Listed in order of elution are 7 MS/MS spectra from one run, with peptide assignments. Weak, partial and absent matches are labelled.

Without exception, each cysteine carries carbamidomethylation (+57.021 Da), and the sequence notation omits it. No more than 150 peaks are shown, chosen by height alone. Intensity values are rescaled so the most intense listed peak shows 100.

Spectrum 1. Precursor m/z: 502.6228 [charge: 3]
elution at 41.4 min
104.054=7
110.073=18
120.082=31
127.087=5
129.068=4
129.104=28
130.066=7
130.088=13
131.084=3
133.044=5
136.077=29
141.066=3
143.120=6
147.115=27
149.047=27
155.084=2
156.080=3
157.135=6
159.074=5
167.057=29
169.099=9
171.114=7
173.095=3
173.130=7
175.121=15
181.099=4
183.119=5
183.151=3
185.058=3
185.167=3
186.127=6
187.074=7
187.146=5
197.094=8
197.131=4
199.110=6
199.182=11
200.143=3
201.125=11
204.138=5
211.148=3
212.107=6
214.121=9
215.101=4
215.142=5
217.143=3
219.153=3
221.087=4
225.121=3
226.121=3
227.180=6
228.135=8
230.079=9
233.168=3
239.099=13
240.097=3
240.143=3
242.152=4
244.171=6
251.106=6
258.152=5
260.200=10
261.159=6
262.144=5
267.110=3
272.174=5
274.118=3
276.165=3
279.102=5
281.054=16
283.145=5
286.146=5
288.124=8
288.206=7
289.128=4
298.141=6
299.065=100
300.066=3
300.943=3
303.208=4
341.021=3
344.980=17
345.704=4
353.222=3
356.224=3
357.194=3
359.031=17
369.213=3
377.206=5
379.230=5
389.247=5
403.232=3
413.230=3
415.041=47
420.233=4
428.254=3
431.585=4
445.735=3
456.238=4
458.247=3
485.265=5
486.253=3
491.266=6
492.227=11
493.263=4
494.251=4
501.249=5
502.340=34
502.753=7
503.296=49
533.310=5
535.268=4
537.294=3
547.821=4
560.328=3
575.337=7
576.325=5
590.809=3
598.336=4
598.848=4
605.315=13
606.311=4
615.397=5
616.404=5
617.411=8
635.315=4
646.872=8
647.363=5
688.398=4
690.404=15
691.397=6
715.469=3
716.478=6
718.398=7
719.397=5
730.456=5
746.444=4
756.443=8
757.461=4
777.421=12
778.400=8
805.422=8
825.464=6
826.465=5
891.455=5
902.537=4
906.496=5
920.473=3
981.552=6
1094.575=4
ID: VNPTLGVHEADLLK (prob. 90%)
Mods: none; Precursor mass error: +14.3 ppm; Taxon: Homo sapiens; Observed mass: 1504.847 Da; Cleavage: one end was not made by the enzyme
Fragment annotation:
129.10,y1-H2O
147.12,y1
110.07,imm H
130.09,y1-NH3
260.20,y2
214.12,b2
197.09,b2-NH3
646.87,y12 2+
186.13,a2
825.46,y7
981.55,y9
826.47,y7 M+1
187.15,y3 2+
688.40,y6
547.82,y10 2+
431.59,y12 3+
413.23,y7 2+

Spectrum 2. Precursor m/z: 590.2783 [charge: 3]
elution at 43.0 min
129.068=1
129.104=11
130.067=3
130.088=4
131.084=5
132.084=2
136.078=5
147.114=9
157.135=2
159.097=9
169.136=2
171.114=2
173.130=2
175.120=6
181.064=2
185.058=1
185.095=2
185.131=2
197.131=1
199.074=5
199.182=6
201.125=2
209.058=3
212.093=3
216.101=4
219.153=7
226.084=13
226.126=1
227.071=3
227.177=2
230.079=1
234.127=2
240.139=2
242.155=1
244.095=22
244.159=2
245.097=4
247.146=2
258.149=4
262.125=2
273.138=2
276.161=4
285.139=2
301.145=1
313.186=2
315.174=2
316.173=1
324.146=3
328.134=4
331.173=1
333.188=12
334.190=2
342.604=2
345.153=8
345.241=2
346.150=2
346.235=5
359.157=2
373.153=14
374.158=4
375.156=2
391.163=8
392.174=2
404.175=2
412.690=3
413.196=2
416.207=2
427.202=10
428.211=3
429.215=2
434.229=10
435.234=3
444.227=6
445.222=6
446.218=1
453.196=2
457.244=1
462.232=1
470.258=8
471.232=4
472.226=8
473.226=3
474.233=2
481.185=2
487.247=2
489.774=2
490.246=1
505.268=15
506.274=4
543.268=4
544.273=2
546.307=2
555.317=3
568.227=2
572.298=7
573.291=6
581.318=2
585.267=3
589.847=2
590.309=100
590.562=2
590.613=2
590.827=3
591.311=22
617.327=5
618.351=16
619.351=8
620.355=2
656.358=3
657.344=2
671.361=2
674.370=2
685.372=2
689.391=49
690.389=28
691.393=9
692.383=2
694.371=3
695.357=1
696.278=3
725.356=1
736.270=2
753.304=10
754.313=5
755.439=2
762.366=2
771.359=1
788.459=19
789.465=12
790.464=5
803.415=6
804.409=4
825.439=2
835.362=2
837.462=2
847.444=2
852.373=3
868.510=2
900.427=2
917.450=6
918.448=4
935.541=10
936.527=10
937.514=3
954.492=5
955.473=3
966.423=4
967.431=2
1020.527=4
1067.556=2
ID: DNNHSQGVNWFHWK (prob. 90%)
Mods: none; Precursor mass error: +14.9 ppm; Taxon: Homo sapiens; Observed mass: 1767.813 Da; Cleavage: one end was not made by the enzyme
Fragment annotation:
333.19,y2
129.10,y1-H2O
753.30,b7
147.11,y1
470.26,y3
917.45,y6
803.42,y5
617.33,y4
754.31,b7 M+1
918.45,y6 M+1
130.09,y1-NH3
966.42,b9
852.37,b8
696.28,b6
568.23,b10-NH3 2+
736.27,b7-NH3
967.43,b9 M+1
334.19,y2 M+1
481.19,b4
900.43,y6-NH3
316.17,y2-NH3
230.08,b2

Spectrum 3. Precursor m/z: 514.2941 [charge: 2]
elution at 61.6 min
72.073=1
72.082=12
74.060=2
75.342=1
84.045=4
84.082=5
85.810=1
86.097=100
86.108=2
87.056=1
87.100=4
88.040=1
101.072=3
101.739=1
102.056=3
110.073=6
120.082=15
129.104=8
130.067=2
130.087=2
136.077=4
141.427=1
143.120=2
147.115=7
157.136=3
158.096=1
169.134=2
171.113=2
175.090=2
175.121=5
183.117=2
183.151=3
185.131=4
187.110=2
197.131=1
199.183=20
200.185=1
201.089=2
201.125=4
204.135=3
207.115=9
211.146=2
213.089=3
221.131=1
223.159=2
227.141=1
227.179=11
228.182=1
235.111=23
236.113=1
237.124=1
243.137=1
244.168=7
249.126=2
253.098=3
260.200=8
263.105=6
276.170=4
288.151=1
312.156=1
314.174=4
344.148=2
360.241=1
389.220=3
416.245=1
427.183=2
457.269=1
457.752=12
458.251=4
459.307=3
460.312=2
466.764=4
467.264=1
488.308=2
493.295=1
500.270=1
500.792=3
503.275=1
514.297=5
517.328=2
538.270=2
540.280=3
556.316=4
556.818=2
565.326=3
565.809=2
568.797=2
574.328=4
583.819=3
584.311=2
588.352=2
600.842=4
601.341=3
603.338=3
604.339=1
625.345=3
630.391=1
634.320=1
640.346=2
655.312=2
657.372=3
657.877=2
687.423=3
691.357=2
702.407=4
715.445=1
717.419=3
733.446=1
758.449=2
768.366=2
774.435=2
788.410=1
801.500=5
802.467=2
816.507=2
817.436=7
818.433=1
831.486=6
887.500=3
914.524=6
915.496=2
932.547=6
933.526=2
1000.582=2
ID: IPDVDLDLK (prob. 45%); else LPDVDLDLK (prob. 45%)
These differ only by I and L, which have the same mass.
Observed mass: 1026.574 Da
Fragment annotation for the leading candidate:
86.10,imm L/I
72.08,imm V
457.75,y8 2+
129.10,y1-H2O
260.20,y2
147.12,y1
817.44,y7
84.08,imm K-NH3
87.10,imm L/I M+1
458.25,y8 2+ M+1
702.41,y6
183.15,a2
603.34,y5
540.28,b5
130.09,y1-NH3
768.37,b7
488.31,y4
211.15,b2
344.15,internal-DLD
427.18,internal-PDVD
312.16,internal-PDV
818.43,y7 M+1
604.34,y5 M+1
88.04,imm D

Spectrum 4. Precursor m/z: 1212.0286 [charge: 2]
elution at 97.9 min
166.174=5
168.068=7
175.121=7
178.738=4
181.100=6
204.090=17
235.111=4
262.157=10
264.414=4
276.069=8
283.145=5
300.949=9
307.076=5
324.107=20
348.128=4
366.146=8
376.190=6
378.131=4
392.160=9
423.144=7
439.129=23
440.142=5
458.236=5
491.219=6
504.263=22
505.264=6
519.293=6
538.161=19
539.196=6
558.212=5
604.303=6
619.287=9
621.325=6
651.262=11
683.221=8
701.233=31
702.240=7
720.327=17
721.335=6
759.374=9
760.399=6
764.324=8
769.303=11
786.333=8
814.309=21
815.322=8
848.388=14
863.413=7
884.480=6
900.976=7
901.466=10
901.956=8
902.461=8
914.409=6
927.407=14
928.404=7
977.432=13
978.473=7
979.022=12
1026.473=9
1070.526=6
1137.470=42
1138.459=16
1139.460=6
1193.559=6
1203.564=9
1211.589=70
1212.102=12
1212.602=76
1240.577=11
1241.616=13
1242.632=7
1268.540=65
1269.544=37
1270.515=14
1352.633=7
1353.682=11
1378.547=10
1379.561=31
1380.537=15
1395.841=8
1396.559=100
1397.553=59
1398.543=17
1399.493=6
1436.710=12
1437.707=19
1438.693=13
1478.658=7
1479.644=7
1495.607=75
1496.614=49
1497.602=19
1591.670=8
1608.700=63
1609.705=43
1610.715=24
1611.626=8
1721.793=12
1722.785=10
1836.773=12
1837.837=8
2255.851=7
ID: YCDFDILVQMCEQTDNQSR picked at isotope +1 (prob. 99%)
Mods: only the fixed ones; Taxon: Homo sapiens; Observed mass: 2422.043 Da (M+1 peak)
Fragment annotation:
1396.56,y11
1495.61,y12
1268.54,b10-NH3
1608.70,y13
1397.55,y11 M+1
1496.61,y12 M+1
1609.71,y13 M+1
1137.47,y9
1269.54,b10-NH3 M+1
1379.56,y11-NH3
701.23,b5
1610.72,y13 M+2
439.13,b3
504.26,y4
814.31,b6
324.11,b2
538.16,internal-CDFD
720.33,y6
848.39,y7
927.41,b7
977.43,y8
1721.79,y14
1378.55,y11-H2O
1722.79,y14 M+1
619.29,y5
1026.47,b8
1591.67,y13-NH3
683.22,b5-H2O
175.12,y1
702.24,b5 M+1
928.40,b7 M+1
721.34,y6 M+1
505.26,y4 M+1
376.19,internal-FDI
378.13,internal-DFD

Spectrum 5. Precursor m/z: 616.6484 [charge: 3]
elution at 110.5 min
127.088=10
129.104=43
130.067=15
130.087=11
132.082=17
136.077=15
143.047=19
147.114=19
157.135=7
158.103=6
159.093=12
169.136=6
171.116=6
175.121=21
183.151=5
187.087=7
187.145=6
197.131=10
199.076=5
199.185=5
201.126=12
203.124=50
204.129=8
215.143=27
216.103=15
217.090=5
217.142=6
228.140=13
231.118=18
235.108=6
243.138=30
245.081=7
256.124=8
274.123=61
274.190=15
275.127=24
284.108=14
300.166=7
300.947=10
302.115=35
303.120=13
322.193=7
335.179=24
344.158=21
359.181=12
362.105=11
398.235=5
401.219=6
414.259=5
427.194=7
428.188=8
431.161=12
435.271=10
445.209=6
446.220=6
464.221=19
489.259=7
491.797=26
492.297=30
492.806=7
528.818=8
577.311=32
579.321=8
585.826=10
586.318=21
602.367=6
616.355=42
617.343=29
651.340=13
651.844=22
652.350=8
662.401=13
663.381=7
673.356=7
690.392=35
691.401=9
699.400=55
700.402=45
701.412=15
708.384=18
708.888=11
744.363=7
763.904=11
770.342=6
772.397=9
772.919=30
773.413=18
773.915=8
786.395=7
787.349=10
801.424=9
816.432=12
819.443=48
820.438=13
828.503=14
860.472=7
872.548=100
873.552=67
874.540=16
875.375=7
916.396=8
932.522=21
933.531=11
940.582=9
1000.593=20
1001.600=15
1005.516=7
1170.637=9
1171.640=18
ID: DGK(carb)TLNDELEIIEGMK (prob. 80%); else (carb)-DGKTLNDELEIIEGMK (prob. 10%)
The peaks do not settle the modification site.
Taxon: Homo sapiens; Observed mass: 1846.923 Da
Fragment annotation for the leading candidate:
819.44,y7
129.10,y1-H2O
690.39,y6
577.31,y5
335.18,y3
344.16,b3
932.52,y8
464.22,y4
147.11,y1
933.53,y8 M+1
130.09,y1-NH3
801.42,y7-H2O
691.40,y6 M+1
916.40,b8
428.19,b4-NH3
427.19,b4-H2O
744.36,y13-NH3 2+
673.36,y6-NH3
445.21,b4
770.34,b7-NH3
401.22,y7-H2O 2+
446.22,y4-H2O

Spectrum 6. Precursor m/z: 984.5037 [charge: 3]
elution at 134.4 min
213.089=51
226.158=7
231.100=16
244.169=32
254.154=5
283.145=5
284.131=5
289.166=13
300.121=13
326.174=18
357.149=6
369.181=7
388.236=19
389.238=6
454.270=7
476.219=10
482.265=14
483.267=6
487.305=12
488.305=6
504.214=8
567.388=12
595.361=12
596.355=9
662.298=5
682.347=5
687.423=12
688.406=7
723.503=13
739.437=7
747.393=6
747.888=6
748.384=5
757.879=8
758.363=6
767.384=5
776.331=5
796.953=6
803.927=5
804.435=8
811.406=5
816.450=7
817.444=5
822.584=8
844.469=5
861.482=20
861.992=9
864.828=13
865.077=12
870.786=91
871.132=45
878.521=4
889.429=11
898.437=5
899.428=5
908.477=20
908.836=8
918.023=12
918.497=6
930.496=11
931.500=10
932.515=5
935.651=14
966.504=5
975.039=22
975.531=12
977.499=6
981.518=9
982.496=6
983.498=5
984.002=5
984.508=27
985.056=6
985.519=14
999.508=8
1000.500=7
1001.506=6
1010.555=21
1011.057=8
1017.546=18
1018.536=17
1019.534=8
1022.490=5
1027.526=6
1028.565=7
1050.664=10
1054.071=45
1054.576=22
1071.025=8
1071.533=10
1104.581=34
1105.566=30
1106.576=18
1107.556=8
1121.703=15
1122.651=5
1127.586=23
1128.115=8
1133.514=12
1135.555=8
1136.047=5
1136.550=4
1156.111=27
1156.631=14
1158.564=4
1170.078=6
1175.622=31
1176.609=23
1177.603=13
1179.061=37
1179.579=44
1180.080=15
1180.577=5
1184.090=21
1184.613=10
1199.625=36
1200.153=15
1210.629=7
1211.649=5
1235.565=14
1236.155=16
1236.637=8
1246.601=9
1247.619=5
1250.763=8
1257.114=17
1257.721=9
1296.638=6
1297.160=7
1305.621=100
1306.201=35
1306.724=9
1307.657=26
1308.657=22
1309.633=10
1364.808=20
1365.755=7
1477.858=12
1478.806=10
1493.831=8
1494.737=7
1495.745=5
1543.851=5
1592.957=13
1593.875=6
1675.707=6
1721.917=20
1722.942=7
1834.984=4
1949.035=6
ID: IDGPVISESTPIAETIMASSNESLVVNR + a sodium ion in place of a proton (+21.982 Da) (site open) (prob. 90%)
Taxon: Homo sapiens; Observed mass: 2950.489 Da
Fragment annotation:
1179.06,y22 2+
1104.58,y10
1175.62,y11
984.51,prec 3+
388.24,y3
1017.55,y9
1018.54,y19-H2O 2+
482.27,b5
289.17,y2
487.31,y4
595.36,b6
687.42,y6
930.50,y8
1071.53,y20 2+ M+1
931.50,y8 M+1
981.52,b10-H2O
999.51,b10
1071.03,y20 2+
1135.56,y21 2+
816.45,y7
454.27,a5
1027.53,y19 2+
1170.08,y22-H2O 2+
483.27,b5 M+1
389.24,y3 M+1
488.31,y4 M+1
1136.05,y21 2+ M+1
1136.55,y21 2+ M+2

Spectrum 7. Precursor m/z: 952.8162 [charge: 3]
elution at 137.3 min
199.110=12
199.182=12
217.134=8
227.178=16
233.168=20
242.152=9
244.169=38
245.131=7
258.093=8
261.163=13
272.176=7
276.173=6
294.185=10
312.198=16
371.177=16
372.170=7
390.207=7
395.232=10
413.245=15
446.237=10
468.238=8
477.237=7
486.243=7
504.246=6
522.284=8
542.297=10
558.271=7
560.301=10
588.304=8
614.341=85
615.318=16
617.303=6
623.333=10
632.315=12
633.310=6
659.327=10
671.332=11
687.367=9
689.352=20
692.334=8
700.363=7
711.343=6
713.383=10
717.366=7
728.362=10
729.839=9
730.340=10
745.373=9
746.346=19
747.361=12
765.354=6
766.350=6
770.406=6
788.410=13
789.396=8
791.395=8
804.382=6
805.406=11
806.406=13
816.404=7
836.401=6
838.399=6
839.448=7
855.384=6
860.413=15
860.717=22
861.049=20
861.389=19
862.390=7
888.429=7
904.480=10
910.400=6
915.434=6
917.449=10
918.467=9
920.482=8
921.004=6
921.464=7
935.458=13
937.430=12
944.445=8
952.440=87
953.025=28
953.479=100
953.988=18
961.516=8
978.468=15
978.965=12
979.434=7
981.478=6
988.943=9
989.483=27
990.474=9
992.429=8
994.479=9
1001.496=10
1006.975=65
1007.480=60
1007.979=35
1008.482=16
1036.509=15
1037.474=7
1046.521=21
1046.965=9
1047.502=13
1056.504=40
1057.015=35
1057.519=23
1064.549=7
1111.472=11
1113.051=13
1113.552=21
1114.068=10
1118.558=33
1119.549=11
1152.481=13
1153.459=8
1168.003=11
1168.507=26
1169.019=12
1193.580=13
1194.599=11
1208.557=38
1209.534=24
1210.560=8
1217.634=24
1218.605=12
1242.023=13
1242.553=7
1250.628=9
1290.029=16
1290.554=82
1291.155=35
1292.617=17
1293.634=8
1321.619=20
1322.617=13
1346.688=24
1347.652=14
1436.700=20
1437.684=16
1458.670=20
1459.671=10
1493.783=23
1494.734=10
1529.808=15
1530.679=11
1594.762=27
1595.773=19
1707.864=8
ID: LFENQLVGPESIAHIGDVMFTGTAD(-h2o)GR (prob. 15%); else LFENQLVGPESIAHIGDVMFTGT(-h2o)ADGR (prob. 10%); else LFENQLVGPESIAHIGDVMFT(-h2o)GTADGR (prob. 10%)
The peaks do not settle the modification site.
Observed mass: 2855.427 Da
Fragment annotation for the leading candidate:
1006.98,y20 2+
1007.48,y20 2+ M+1
1056.50,y21 2+
1208.56,y12
1057.02,y21 2+ M+1
1007.98,y20 2+ M+2
1057.52,y21 2+ M+2
1113.55,y22 2+ M+1
1458.67,y14
1321.62,y13
233.17,a2
1008.48,y20 2+ M+3
978.47,y19 2+
261.16,b2
1047.50,y21-H2O 2+
1322.62,y13 M+1
1113.05,y22 2+
978.97,y19 2+ M+1
937.43,y9
632.32,b5
1459.67,y14 M+1
730.34,y14 2+ M+1
728.36,b6-NH3
729.84,y14 2+
745.37,b6
390.21,b3
558.27,y6
486.24,b4-H2O
765.35,y15 2+
504.25,b4

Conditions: organism=Homo sapiens. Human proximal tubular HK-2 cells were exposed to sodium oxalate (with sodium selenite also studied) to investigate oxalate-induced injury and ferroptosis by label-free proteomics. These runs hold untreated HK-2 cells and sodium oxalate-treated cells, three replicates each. Sample details: strain: HK-2; material: cells. Protease: trypsin. The instrument was Q Exactive, and the fragmentation method was HCD.